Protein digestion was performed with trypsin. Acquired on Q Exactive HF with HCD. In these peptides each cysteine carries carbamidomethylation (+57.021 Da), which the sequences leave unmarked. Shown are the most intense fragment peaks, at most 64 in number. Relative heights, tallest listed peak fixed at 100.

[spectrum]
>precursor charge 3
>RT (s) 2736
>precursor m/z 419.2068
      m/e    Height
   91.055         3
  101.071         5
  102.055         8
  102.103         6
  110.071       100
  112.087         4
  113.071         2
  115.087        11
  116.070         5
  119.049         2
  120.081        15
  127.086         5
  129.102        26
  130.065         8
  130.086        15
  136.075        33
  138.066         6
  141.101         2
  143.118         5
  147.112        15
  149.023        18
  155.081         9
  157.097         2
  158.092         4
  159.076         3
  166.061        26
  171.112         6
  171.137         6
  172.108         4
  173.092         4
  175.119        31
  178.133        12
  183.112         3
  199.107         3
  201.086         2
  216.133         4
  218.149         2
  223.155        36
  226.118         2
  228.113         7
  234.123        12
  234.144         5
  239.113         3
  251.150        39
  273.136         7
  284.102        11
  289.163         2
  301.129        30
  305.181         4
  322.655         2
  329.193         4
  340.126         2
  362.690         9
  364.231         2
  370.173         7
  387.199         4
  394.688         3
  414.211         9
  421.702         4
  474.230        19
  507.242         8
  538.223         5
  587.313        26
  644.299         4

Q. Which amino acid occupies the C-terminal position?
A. Lysine, i.e. K.

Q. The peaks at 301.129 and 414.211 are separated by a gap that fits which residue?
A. Gap 113.082: leucine or isoleucine (L/I), residue mass 113.084.

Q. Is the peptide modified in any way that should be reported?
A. No modification to report.

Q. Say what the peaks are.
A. y(1) +K = 147.112 | y(2) +S = 234.144 | y(3) +A = 305.181 | y(5) +SD = 507.242 | y(6) +H = 644.299 | y(6)++ = 322.655 | y(8)++ +PT = 421.702 | b(2) +YH = 301.129 | b(3) +I = 414.211 | y(1)-H2O = 129.102 | y(1)-NH3 = 130.086 | y(2)-H2O = 216.133 | a(2) = 273.136 | HSD internal = 340.126 | PTHSD internal = 538.223 | immonium H = 110.071 | immonium Y = 136.075

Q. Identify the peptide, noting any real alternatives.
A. YHIPTHSDASK - 99%

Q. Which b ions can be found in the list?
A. b2 and b3.

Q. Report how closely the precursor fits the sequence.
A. Calculation gives m/z 419.2070, hence an error of -0.6 ppm.